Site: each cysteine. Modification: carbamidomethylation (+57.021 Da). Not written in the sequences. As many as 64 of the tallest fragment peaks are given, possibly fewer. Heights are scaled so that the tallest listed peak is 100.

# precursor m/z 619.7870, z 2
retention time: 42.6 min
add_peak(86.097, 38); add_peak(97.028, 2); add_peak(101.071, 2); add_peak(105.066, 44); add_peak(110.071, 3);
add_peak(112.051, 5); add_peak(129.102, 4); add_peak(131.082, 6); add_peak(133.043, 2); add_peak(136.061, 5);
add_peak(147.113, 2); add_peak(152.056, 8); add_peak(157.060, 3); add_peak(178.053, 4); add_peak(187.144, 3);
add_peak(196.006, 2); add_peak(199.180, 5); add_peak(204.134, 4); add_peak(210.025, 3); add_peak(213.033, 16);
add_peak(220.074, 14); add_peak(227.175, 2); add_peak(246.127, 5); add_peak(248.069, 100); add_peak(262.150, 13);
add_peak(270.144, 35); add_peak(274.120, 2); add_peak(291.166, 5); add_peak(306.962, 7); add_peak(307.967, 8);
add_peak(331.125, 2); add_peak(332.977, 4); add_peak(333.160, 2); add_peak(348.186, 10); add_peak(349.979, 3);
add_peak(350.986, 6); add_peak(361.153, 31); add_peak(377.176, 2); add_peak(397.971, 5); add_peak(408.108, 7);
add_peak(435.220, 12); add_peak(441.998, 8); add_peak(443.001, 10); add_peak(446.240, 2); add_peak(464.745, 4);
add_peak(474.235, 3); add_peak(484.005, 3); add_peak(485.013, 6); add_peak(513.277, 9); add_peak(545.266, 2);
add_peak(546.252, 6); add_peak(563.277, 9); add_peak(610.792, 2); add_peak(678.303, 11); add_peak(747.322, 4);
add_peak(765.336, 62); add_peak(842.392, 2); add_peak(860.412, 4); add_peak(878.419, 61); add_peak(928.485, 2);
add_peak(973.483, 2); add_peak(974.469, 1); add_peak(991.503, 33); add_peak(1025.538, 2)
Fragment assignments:
86.097	imm. L/I
101.071	imm. Q
129.102	y1-H2O
133.043	imm. C(cam)
147.113	y1
199.180	internal-II-CO
204.134	y2
220.074	a2
227.175	internal-II
246.127	internal-CI-CO
248.069	b2
274.120	internal-CI
291.166	y3
331.125	internal-SDQ
333.160	a3
348.186	y4
361.153	b3
435.220	y5
446.240	a4
474.235	b4
545.266	y6-H2O
546.252	y6-NH3
563.277	y6
678.303	y7
747.322	y8-H2O
765.336	y8
860.412	y9-H2O
878.419	y9
974.469	y10-NH3
991.503	y10
Candidate: SCIISDQSGSGK [99%]
Mods: only the fixed ones
Formula: C48H83N15O21S
Theoretical neutral mass: 1237.5609 Da
Matched intensity: 64%
Bonds covered: 10 of 11
Neutral mass: 1237.559 Da
Order taken from the database: S1-C2

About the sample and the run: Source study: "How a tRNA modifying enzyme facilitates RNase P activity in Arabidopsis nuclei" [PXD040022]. The sample was obtained from Nicotiana benthamiana. Conditions of this sample: material: leaves; extract: immunoprecipitation. Enzyme: trypsin. Run on Q Exactive.